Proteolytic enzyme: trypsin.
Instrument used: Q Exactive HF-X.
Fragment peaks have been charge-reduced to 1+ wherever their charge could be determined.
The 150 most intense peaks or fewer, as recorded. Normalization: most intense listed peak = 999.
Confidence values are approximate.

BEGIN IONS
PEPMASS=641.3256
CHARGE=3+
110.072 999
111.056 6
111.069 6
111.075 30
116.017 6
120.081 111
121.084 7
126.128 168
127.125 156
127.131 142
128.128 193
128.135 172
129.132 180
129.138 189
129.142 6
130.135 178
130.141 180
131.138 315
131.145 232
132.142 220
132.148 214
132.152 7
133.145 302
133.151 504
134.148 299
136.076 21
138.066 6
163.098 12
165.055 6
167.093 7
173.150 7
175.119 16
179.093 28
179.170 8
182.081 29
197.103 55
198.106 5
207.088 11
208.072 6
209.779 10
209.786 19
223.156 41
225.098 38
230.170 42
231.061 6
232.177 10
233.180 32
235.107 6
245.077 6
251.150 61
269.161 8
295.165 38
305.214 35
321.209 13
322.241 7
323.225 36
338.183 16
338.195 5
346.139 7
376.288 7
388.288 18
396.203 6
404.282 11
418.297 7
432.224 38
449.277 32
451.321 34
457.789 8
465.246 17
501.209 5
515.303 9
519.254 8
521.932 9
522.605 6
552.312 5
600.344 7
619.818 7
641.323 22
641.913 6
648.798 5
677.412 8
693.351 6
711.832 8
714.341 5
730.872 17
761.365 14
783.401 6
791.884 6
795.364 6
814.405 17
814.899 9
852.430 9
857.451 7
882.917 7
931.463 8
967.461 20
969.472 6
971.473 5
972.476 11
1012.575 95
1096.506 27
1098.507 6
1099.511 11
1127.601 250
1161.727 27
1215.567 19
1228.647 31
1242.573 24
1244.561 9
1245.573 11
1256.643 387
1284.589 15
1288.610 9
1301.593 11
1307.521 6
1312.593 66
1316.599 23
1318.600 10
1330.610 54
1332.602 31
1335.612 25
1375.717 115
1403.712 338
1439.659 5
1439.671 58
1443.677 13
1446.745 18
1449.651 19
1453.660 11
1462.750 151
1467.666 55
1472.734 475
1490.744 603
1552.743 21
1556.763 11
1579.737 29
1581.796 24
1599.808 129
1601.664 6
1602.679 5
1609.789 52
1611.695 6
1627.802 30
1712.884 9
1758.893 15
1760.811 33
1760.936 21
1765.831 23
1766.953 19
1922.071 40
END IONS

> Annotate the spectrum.
182.081 → y1 +Y
295.165 → y2 +L
432.224 → y3 +H
519.254 → y4 +S
795.364 → y6 +EF
465.246 → b1 +(+304.21)-C(+57.02)
449.277 → b2²⁺ +K(+304.21)
1012.575 → b3 +D
1127.601 → b4 +D
1256.643 → b5 +E
1403.712 → b6 +F
1490.744 → b7 +S
1627.802 → b8 +H
814.405 → b8²⁺
619.818 → b5-H2O²⁺
693.351 → b6-H2O²⁺
1472.734 → b7-H2O
1609.789 → b8-H2O
1228.647 → a5
1375.717 → a6
1462.750 → a7
1599.808 → a8
641.323 → parent³⁺
197.103 → internal SH-CO
207.088 → internal SH-H2O
223.156 → internal HL-CO
225.098 → internal SH
231.061 → internal DD
235.107 → internal FS
245.077 → internal DE
251.150 → internal HL
338.183 → internal SHL
501.209 → internal EFSH
110.072 → H immonium
120.081 → F immonium
136.076 → Y immonium
305.214 → tag ion
126.128 → tag reporter
127.125 → tag reporter
127.131 → tag reporter
128.128 → tag reporter
128.135 → tag reporter
129.132 → tag reporter
129.138 → tag reporter
129.142 → tag reporter
130.135 → tag reporter
130.141 → tag reporter
131.138 → tag reporter
131.145 → tag reporter
132.142 → tag reporter
132.148 → tag reporter
132.152 → tag reporter
133.145 → tag reporter
133.151 → tag reporter
134.148 → tag reporter
111.075 → H immonium+i
121.084 → F immonium+i
198.106 → internal SH-CO+i

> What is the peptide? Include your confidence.
  (+304.21)-C(+57.02)K(+304.21)DDEFSHLY (0.99)

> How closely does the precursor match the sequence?
The error is +0.7 ppm, given a calculated m/z of 641.3252.

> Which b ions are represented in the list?
b1, b2, b3, b4, b5, b6, b7 and b8.

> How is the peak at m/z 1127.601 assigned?
The annotation at m/z 1127.601 is b4, which stands for the first 4 residues (CKDD), charge 1+.